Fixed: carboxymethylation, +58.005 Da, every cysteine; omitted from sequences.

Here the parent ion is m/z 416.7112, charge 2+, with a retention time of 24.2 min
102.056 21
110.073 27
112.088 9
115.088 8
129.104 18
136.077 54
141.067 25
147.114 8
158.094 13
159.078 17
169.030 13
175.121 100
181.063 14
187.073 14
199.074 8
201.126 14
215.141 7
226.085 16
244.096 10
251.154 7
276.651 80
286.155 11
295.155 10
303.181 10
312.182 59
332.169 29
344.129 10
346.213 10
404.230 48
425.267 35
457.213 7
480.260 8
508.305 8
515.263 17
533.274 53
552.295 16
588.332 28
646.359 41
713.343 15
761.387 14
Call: ADLETQR
Chance of being right: 0.99
Alternatives: none in contention
Calculated monoisotopic mass: 831.4086 Da
Mass error: -1.0 ppm
Intensity explained: 40%
Bonds covered: 6 of 6
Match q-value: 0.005
Measured neutral mass: 831.408 Da
Order taken from the database: none
Matched peaks: 175.121 y1 | 303.181 y2 | 404.230 y3 | 533.274 y4 | 646.359 y5 | 761.387 y6 | 187.073 b2 | 158.094 y1-NH3 | 286.155 y2-NH3 | 515.263 y4-H2O | 159.078 a2 | 102.056 imm. E | 112.088 imm. R-NH3

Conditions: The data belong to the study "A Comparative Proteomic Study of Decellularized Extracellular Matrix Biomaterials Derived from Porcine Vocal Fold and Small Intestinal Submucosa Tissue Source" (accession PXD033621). The sample comes from Sus scrofa. Sample conditions: material: small intestinal submucosa; treatment: decellularized (commercial). enzyme=trypsin. Measurements were performed with Orbitrap Fusion as the instrument.